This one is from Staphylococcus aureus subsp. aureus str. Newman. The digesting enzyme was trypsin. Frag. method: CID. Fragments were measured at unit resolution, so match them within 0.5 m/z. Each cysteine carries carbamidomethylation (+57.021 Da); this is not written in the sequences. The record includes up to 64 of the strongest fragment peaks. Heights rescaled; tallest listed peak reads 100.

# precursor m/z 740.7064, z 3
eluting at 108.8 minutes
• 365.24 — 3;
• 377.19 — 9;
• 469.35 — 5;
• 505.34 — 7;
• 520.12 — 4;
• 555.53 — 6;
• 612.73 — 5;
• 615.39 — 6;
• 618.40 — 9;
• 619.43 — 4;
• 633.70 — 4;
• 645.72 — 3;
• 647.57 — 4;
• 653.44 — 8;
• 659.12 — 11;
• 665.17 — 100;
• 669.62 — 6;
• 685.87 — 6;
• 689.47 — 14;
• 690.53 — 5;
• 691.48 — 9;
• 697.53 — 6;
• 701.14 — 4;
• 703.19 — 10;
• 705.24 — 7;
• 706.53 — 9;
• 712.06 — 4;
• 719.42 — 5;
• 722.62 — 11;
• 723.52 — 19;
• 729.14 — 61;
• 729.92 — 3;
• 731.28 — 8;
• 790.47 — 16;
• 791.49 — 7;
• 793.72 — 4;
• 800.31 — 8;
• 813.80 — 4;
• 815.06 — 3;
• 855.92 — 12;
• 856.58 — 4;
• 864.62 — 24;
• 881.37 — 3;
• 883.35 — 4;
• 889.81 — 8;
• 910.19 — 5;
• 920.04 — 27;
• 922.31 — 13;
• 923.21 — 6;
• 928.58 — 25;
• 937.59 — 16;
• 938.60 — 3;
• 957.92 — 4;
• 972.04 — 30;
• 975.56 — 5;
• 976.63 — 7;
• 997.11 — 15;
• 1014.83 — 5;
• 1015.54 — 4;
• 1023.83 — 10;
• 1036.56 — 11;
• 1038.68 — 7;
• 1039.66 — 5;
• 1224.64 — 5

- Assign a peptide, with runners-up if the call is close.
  {"LNHQQDFIDATFTALKSDR": "99%"}

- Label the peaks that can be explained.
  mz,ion
365.24,b3
377.19,y3
469.35,y8(2+)
505.34,y4
555.53,y10(2+)
618.40,y5
619.43,y5 isotope
665.17,y17(3+)
669.62,y12(2+)
689.47,y6
690.53,y6 isotope
703.19,y18(3+)
719.42,b6-NH3
790.47,y7
855.92,y15-NH3(2+) or y15-H2O(2+)
864.62,y15(2+)
883.35,b7
928.58,y16(2+)
937.59,y8
938.60,y8 isotope
997.11,y17(2+)
1023.83,b18(2+)
1038.68,y9
1039.66,y9 isotope
1224.64,y11

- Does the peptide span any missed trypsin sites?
  n = 1; after K16.

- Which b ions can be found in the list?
  b3, b7 and b18.

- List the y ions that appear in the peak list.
  y3, y4, y5, y6, y7, y8, y9, y10, y11, y12, y15, y16, y17 and y18.